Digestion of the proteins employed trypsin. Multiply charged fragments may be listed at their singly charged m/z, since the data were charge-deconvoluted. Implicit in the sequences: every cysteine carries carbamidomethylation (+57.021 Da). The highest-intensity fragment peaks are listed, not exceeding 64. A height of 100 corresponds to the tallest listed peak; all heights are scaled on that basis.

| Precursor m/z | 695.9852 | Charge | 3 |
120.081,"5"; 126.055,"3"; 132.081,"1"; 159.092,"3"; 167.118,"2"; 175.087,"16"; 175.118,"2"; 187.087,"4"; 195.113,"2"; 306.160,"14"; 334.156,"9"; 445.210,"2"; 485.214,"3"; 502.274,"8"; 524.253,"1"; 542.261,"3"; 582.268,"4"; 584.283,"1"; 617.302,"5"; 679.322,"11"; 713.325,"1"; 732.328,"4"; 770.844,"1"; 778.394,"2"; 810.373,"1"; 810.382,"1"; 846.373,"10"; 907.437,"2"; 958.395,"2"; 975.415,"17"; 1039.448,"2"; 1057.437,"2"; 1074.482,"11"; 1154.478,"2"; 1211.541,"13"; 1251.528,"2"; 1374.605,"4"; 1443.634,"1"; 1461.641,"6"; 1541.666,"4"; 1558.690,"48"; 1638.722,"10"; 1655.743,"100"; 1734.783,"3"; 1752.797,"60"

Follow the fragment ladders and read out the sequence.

The precursor m/z of 695.9852 at charge 3+ translates to a neutral mass of 2084.934 Da.

With water plus a proton (19.018) as the starting point, the y ladder from the C-terminus reads:
y1 175.118: +156.100 = R
y? 502.274: +327.156 = an unassigned stretch
y? 617.302: +115.028 = D
y? 732.328: +115.026 = D
y? 846.373: +114.045 = N
y? 975.415: +129.042 = E
y? 1074.482: +99.067 = V
y? 1211.541: +137.059 = H
y? 1374.605: +163.064 = Y
y? 1461.641: +87.036 = S
y? 1558.690: +97.049 = P
y? 1655.743: +97.053 = P
y? 1752.797: +97.054 = P
What remains between the final y ion and the whole peptide (MH+)? 333.14 = perhaps F + W (order unknown)

Result: [333.14 Da]PPPSYHVENDD[327.156 Da]R, incomplete where a mass is shown.

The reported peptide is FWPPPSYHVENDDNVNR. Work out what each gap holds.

333.14: FW, 333.148 by calculation
327.156: NVN, 327.154 by calculation
Its calculated mass is 2084.934 Da, and the precursor gives 2084.934.

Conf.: confident
Matched peaks: 120.081 [Imm-F] | 159.092 [Imm-W] | 167.118 [PP-CO internal] | 175.118 [y1+] | 195.113 [PP internal] | 306.160 [a2+] | 334.156 [b2+] | 445.210 [PPSY internal] | 485.214 [PSYH internal] | 502.274 [y4+] | 542.261 [PPPSY internal] | 582.268 [PPSYH internal] | 584.283 [PSYHV internal] | 617.302 [y5+] | 679.322 [PPPSYH internal] | 713.325 [PSYHVE internal] | 732.328 [y6+] | 770.844 [y13-H2O++] | 846.373 [y7+] | 958.395 [y8-NH3+] | 975.415 [y8+] | 1074.482 [y9+] | 1211.541 [y10+] | 1374.605 [y11+] | 1443.634 [y12-H2O+] | 1461.641 [y12+] | 1541.666 [y13-NH3+] | 1558.690 [y13+] | 1638.722 [y14-NH3+] | 1655.743 [y14+] | 1734.783 [y15-H2O+] | 1752.797 [y15+]